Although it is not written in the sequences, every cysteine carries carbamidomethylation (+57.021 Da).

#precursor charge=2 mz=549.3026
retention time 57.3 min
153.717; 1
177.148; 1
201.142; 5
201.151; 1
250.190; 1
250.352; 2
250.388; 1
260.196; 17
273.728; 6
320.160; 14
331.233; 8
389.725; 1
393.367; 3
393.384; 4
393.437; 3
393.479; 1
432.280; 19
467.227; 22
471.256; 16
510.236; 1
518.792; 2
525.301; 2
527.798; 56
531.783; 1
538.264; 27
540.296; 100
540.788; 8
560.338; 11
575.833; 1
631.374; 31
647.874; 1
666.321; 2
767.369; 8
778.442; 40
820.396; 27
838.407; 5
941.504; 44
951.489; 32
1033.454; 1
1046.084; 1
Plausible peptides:
* [Carbamyl]-IYFAQTALK (confidence 90%)
Modifications: carbamylation on the N-terminus
Matched intensity: 82%
Bonds covered: 8 of 8
Taxon: Mus musculus
Measured neutral mass: 1096.591 Da
Peak annotations: 540.30 prec-H2O^2+; 941.50 y8; 778.44 y7; 951.49 b8; 631.37 y6; 538.26 b4; 820.40 b7-H2O; 467.23 b3; 432.28 y4; 260.20 y2; 471.26 y8^2+; 320.16 b2; 560.34 y5; 767.37 b6; 540.79 prec-NH3^2+; 331.23 y3; 838.41 b7; 666.32 b5; 510.24 int. YFAQ; 389.73 y7^2+

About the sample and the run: The sample was obtained from Mus musculus. Sample conditions: genotype: humanized sickle cell disease (Townes); material: urinary exosomes. Digestion of the proteins employed trypsin. Acquisition: CID on LTQ Orbitrap.